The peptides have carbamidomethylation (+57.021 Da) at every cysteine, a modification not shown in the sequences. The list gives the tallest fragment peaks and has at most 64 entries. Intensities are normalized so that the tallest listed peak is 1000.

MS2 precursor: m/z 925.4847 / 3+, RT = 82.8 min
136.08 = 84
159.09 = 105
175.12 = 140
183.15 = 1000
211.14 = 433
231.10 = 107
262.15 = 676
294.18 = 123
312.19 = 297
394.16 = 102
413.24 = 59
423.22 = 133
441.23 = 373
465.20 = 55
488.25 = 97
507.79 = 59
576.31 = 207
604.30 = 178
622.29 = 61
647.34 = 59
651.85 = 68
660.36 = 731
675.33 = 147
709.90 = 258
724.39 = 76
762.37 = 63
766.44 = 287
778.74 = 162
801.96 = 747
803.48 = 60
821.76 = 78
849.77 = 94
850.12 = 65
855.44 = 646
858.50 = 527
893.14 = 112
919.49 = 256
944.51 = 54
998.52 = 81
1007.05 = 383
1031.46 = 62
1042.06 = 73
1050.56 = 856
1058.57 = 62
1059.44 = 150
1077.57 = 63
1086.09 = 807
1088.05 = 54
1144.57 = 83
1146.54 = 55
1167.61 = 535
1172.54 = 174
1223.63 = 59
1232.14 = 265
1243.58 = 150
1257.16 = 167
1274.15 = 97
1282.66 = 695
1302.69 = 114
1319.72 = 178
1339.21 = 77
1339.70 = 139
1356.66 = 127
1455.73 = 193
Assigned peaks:
175.12,y1
262.15,y2
488.25,y4
507.79,y9^2+
1319.72,y12
660.36,y12^2+
709.90,y13^2+
766.44,y14^2+
801.96,y15^2+
858.50,y16^2+
1007.05,y18^2+
1050.56,y19^2+
1086.09,y20^2+
1167.61,y21^2+
1232.14,y22^2+
821.76,y22^3+
1282.66,y23^2+
855.44,y23^3+
1339.21,y24^2+
893.14,y24^3+
211.14,b2
312.19,b3
441.23,b4
604.30,b5
675.33,b6
762.37,b7
1172.54,b10
1243.58,b11
622.29,b11^2+
1356.66,b12
1455.73,b13
1257.16,b23^2+
1302.69,y12-17
651.85,y12-17^2+
998.52,y18-17^2+
1077.57,y20-17^2+
1274.15,y23-17^2+
294.18,b3-18
423.22,b4-18
183.15,a2
413.24,a4
576.31,a5
647.34,a6
919.49,p-18^3+
231.10,TE internal
394.16,TEY internal
465.20,TEYA internal
136.08,imm(Y)
1339.70,y24^2+ iso1
Best candidate: PITEYASCHLALVPAHAVVTRPESR - 99%
Precursor mass error: -0.4 ppm; Bond coverage: 16 of 24; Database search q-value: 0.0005; Neutral mass: 2773.432 Da; Cleavage: one end was not made by the enzyme; Order not fixed by the main ion series: C8-H9, P14-H16, A17-R21, P22-E23

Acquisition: Source organism: Dicentrarchus labrax. The study characterises the serum proteome of European sea bass by shotgun proteomics and compares serum from fish vaccinated against red-spotted grouper nervous necrosis nodavirus (RGNNV) with serum from unvaccinated fish. The proteins had been digested by trypsin. Instrument | Orbitrap Exploris 480.